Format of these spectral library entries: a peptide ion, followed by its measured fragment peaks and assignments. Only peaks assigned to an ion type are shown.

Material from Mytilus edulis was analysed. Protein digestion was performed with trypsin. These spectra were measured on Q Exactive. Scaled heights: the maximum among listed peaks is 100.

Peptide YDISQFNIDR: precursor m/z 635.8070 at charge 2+
88.0395 5 Imm-D
101.0711 20 Imm-Q
120.0806 60 Imm-F
136.0753 98 Imm-Y
158.0914 5 y1-NH3+
173.1280 12 internal-IS-CO
175.1185 45 y1+
201.1232 22 internal-IS
216.0968 11 internal-SQ
229.1173 5 internal-DI
251.1020 24 a2+
262.1178 4 internal-FN
273.1177 5 y2-NH3+
276.1337 10 internal-QF
279.0966 45 b2+
290.1454 5 y2+
517.2704 16 y4+
664.3394 33 y5+
775.3730 12 y6-NH3+
792.4028 29 y6+
879.4290 100 y7+
992.5133 40 y8+
1107.5389 23 y9+
Match probability: 99%

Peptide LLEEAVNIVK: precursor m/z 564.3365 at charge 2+
84.0446 7 Imm-E-H2O
84.0809 14 Imm-K-NH3
86.0966 100 Imm-L/I
102.0548 6 Imm-E
129.1019 18 y1-H2O+
130.0860 11 y1-NH3+
147.1124 12 y1+
199.1798 45 a2+
200.1386 2 internal-NI-CO
214.1186 4 internal-VN
215.1381 7 internal-LE-CO
227.1747 16 b2+
228.1339 4 internal-NI
243.1324 5 internal-LE
246.1803 6 y2+
259.0917 3 internal-EE
285.1550 5 internal-AVN
327.2008 4 internal-VNI
330.1262 4 internal-EEA
359.2643 4 y3+
398.2388 3 internal-AVNI
414.1966 2 internal-EAVN
473.3081 11 y4+
572.3712 6 y5+
643.4103 8 y6+
772.4545 11 y7+
883.4844 6 y8-H2O+
901.4948 26 y8+
1014.5836 6 y9+
Match probability: 99%

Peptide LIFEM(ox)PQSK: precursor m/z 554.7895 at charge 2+
84.0446 6 Imm-E-H2O
84.0811 8 Imm-K-NH3
86.0967 100 Imm-L/I
101.0709 3 Imm-Q
102.0548 4 Imm-E
120.0807 18 Imm-F
129.1021 10 y1-H2O+
130.0860 3 y1-NH3+
147.1131 5 y1+
198.1234 1 internal-PQ-CO
199.1801 52 a2+
226.1183 9 internal-PQ
227.1749 10 b2+
234.1441 4 y2+
249.1224 4 internal-FE-CO
277.1179 6 internal-FE
313.1498 5 internal-PQS
345.1749 3 y3-NH3+
362.2011 1 y3+
424.1542 4 internal-FEM(ox)
441.2469 2 y4-H2O+
441.7023 3 y7++
459.2553 35 y4+
542.2916 8 y5-CH4SO+
606.2892 11 y5+
671.3375 5 y6-CH4SO+
735.3326 9 y6+
818.4031 28 y7-CH4SO+
882.4012 19 y7+
995.4863 1 y8+
Match probability: 99%

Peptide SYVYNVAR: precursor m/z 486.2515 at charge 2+
72.0811 31 Imm-V
87.0554 8 Imm-N
136.0753 48 Imm-Y
158.0919 5 y1-NH3+
171.1117 4 internal-VA
175.1185 31 y1+
223.1071 100 a2+
251.1019 32 b2+
278.1123 7 internal-YN
377.1810 7 internal-VYN
459.2665 18 y4+
622.3292 58 y5+
721.3961 52 y6+
Match probability: 99%

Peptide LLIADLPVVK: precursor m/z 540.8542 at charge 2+
84.0809 7 Imm-K-NH3
86.0965 100 Imm-L/I
88.0393 4 Imm-D
129.1019 11 y1-H2O+
130.0856 4 y1-NH3+
147.1122 7 y1+
157.1328 4 internal-IA-CO
169.1329 4 internal-PV-CO
185.1279 3 internal-IA
197.1277 11 internal-PV
199.1796 49 a2+
211.1425 1 internal-LP
227.1744 24 b2+
246.1805 8 y2+
296.1959 6 internal-PVV
300.1555 7 internal-IAD
310.2125 1 internal-LPV
340.2568 2 b3+
397.2047 3 internal-ADLP
425.2395 1 internal-DLPV
442.3005 25 y4+
555.3829 15 y5+
670.4105 8 y6+
741.4482 24 y7+
854.5321 16 y8+
Match probability: 99%

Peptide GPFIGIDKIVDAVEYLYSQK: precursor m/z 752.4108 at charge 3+
155.0812 97 b2+
171.1119 8 internal-IG
201.1230 19 internal-ID-CO
213.1600 15 internal-IV
229.1179 15 internal-ID
244.1285 36 internal-DK
249.1587 17 internal-YL-CO
257.1597 9 y2-H2O+
258.1449 33 y2-NH3+
274.1538 32 a3+
275.1702 10 y2+
277.1539 17 internal-YL
286.1388 21 internal-GID
293.1135 12 internal-EY
302.1491 91 b3+
318.1823 12 internal-FIG
362.2036 97 y3+
387.2395 43 a4+
415.2316 12 b4+
525.2663 100 y4+
638.3492 51 y5+
801.4100 73 y6+
930.4465 86 y7+
941.5523 36 b9+
1029.5162 38 y8+
1100.5671 36 y9+
1215.5931 52 y10+
1226.6638 33 b12+
1314.6544 49 y11+
Match probability: 90%